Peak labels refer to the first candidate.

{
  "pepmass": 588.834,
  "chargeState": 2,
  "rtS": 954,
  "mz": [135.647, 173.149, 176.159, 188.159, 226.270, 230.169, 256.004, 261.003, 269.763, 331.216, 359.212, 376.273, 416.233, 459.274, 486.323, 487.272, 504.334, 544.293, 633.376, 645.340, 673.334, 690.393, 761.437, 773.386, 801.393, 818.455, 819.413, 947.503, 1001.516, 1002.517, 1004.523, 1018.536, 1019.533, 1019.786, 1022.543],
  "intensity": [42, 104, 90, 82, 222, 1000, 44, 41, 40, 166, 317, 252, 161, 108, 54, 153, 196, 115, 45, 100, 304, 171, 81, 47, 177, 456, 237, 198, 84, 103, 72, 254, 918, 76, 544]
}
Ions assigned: 376.273 -> y1; 504.334 -> y2; 633.376 -> y3; 690.393 -> y4; 761.437 -> y5; 818.455 -> y6; 359.212 -> b1; 416.233 -> b2; 487.272 -> b3; 544.293 -> b4; 673.334 -> b5; 801.393 -> b6; 486.323 -> y2-H2O; 331.216 -> a1; 459.274 -> a3; 645.340 -> a5; 230.169 -> tag ion
Leading candidate: [TMT6plex]-EGAGEQK[TMT6plex] 99%
Elemental formula: C44[13C]8H87N11[15N]2O17
Theoretical neutral mass: 1175.6552 Da
Matched intensity: 55%
Bonds covered: 6 of 6
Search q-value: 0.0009
Protein match: Interleukin enhancer-binding factor 3 (ILF3, Q12906)
Organism: Homo sapiens
Observed mass: 1175.653 Da

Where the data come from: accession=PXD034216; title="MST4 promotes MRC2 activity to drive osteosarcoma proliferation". Sample from Homo sapiens. Experimental condition: strain: SaOS-2; material: osteosarcoma cells; tmt mix: MST4 overexpression and empty vector control, three replicates each. Protease: trypsin. Spectra were acquired by HCD fragmentation; the instrument was Orbitrap Fusion.